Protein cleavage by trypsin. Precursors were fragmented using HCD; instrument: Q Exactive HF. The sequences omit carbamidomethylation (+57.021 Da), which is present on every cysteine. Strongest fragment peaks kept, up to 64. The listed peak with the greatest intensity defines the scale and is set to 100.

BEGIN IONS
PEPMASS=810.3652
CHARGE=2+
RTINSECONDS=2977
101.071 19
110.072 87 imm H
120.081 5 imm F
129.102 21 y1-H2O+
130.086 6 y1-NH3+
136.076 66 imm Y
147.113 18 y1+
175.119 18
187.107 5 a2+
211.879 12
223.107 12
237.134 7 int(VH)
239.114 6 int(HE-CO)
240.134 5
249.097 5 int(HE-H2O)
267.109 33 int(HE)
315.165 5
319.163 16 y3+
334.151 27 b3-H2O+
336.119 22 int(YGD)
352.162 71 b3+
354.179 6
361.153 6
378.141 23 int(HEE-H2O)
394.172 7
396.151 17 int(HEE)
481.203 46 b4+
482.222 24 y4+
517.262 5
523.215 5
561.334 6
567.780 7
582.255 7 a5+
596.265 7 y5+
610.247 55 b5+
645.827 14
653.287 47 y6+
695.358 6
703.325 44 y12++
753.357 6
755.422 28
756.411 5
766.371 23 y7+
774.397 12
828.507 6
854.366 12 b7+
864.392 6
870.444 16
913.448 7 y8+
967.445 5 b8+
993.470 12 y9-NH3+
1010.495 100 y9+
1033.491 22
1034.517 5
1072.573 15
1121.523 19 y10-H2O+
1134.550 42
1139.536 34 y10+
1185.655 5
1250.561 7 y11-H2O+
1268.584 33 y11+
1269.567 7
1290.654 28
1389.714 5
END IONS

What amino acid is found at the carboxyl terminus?
The residue is lysine (K).

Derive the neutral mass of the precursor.
1618.716 Da, calculated as (m/z − 1.00728) × 2.

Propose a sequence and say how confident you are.
DVHEEPFIGNYGDK
Reliability: 90%